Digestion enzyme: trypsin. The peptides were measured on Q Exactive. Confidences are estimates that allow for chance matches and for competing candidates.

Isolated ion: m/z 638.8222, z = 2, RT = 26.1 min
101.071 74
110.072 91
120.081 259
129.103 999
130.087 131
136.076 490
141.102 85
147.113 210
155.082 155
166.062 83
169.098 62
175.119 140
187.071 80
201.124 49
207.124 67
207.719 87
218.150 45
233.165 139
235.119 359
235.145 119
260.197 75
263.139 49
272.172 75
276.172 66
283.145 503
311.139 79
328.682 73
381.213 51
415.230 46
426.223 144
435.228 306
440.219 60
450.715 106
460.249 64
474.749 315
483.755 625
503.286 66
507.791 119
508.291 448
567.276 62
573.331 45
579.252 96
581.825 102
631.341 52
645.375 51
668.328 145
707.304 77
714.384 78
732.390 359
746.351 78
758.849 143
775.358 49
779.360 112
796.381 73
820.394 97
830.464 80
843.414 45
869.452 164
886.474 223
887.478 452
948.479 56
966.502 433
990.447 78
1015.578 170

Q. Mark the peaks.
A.
129.103 y1-H2O
483.755 y8++
283.145 a2
136.076 imm(Y)
966.502 y8
732.390 y6
235.119 internal PH
474.749 y8-H2O++
435.228 y7++
120.081 imm(F)
147.113 y1
869.452 y7
426.223 y7-H2O++
130.087 y1-NH3
579.252 internal PHTQD
110.072 imm(H)
311.139 b2
714.384 y6-H2O
260.197 y2
101.071 imm(Q)
207.124 internal PH-CO
503.286 y4
631.341 y5

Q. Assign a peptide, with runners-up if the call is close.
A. {"YFPHTQDQLK": "secure"}